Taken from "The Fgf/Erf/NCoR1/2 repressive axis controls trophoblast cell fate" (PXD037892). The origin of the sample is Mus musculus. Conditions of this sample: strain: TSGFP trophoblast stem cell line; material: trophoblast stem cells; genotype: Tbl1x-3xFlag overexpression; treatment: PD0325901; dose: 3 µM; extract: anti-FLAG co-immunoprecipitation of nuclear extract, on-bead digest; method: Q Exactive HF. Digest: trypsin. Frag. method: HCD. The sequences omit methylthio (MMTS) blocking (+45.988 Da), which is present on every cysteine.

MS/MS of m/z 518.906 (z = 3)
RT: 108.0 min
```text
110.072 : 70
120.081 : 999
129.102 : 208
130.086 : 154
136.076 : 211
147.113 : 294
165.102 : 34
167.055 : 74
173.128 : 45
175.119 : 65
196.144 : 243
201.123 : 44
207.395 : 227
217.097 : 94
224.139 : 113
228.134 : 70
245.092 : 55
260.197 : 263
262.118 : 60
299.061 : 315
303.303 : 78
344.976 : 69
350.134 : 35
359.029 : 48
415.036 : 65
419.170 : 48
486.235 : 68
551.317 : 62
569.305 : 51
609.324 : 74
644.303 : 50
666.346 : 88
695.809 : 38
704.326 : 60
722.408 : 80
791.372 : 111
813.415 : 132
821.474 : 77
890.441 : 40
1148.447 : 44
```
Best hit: FNECGHVLYADIK [0.99]
Chemical formula: C69H103N17O20S2
Theoretical neutral mass: 1553.7007 Da
Intensity explained: 53%
Backbone bonds with an ion: 7 of 12
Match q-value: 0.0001
Protein: Heterogeneous nuclear ribonucleoprotein M (Hnrnpm, Q9D0E1)
Protein positions: 672-684
Taxon: Mus musculus
Precursor neutral mass: 1553.696 Da
Peak assignments: immonium H 110.072 | immonium F 120.081 | y1-H2O 129.102 | y1-NH3 130.086 | immonium Y 136.076 | y1 147.113 | b2-NH3 245.092 | y2 260.197 | b2 262.118 | internal YAD 350.134 | y5 609.324 | y12++ 704.326 | y6 722.408 | y7 821.474